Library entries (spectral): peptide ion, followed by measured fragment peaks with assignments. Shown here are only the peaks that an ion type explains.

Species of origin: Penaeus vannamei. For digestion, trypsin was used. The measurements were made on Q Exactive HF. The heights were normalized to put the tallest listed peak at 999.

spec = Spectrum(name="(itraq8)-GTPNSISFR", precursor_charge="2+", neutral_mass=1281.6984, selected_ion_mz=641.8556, peakList={
    112.0870: (155, "Imm-R-NH3"),
    158.0926: (174, "y_1-NH3"),
    175.1189: (999, "y_1"),
    305.2087: (503, "tag ion"),
    362.2306: (394, "b_1"),
    409.2176: (166, "y_3"),
    445.2651: (169, "b_2-H2O"),
    463.2781: (288, "b_2"),
    609.3361: (119, "y_5"),
    632.8509: (181, "precursor-H2O^2"),
    761.4059: (137, "b_5"),
    820.4340: (648, "y_7")
})
Posterior probability: 0.99

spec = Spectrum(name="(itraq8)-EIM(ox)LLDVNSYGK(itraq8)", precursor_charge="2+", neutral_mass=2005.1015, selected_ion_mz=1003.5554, peakList={
    136.0752: (152, "Imm-Y"),
    406.2571: (125, "a_1"),
    434.2493: (999, "b_1"),
    451.3124: (364, "y_1"),
    508.3351: (240, "y_2"),
    519.3396: (178, "a_2"),
    547.3338: (451, "b_2"),
    630.3738: (162, "b_3-CH4SO"),
    666.3641: (68, "a_3"),
    671.3972: (85, "y_3"),
    694.3713: (157, "b_3"),
    758.4336: (116, "y_4"),
    807.4532: (83, "b_4"),
    872.4712: (76, "y_5"),
    971.5583: (539, "b_6-CH4SO"),
    1035.5719: (129, "b_6"),
    1086.5491: (126, "y_7")
})
Posterior probability: 0.99

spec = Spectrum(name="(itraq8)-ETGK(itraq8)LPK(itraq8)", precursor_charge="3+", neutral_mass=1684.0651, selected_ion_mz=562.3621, peakList={
    274.6867: (189, "y_2^2"),
    305.2095: (415, "tag ion"),
    434.2533: (567, "b_1"),
    451.3173: (379, "y_1"),
    512.8144: (378, "b_4^2"),
    548.3682: (999, "y_2"),
    556.3517: (101, "precursor-H2O^3"),
    569.3553: (381, "b_5^2"),
    626.4149: (185, "y_6^2")
})
Posterior probability: 0.90